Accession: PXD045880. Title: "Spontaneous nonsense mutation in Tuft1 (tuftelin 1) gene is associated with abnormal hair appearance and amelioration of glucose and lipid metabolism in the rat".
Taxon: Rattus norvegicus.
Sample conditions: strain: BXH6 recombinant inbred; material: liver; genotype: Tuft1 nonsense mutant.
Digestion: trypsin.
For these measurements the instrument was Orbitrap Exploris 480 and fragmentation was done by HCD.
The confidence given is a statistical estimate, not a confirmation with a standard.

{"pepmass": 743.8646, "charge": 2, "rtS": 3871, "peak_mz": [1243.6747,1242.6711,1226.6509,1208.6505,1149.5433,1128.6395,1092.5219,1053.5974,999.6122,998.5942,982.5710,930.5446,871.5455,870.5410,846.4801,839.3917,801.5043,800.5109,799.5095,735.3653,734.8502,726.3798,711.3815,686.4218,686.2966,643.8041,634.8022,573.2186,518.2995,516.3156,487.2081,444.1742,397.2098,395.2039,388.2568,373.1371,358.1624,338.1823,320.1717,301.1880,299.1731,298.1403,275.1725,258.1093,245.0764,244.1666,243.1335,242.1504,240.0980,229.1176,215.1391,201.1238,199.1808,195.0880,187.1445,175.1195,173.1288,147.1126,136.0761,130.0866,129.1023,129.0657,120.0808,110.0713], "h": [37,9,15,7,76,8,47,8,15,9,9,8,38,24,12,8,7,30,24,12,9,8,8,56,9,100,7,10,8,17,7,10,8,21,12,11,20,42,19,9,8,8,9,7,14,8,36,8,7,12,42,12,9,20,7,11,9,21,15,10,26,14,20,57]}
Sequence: SLHGPC[Methylthio]PVTTFGPK - 99%
Mods: methylthio (MMTS) blocking on C6; Elemental formula: C66H103N17O18S2; Theoretical neutral mass: 1485.7108 Da; Precursor mass error: +2.6 ppm; Share of listed intensity explained: 43%; Species: Rattus norvegicus; Neutral mass: 1485.715 Da
Peak annotations: H immonium = 110.0713; F immonium = 120.0808; y1-H2O = 129.1023; y1-NH3 = 130.0866; y1 = 147.1126; a2 = 173.1288; int(HG) = 195.0880; b2 = 201.1238; y2 = 244.1666; y3 = 301.1880; b3-H2O = 320.1717; b3 = 338.1823; b4 = 395.2039; y12-H2O²⁺ = 634.8022; y12²⁺ = 643.8041; y8 = 846.4801; y10 = 1092.5219; y11 = 1149.5433
Likely co-fragmented peptide: IEDEQAIGIQLQK (2+), giving b2 = 243.1335; y2 = 275.1725; b3 = 358.1624; y3 = 388.2568; y4 = 516.3156; b6 = 686.2966; y6 = 686.4218; y7 = 799.5095; y8 = 870.5410; y9 = 998.5942; y11 = 1242.6711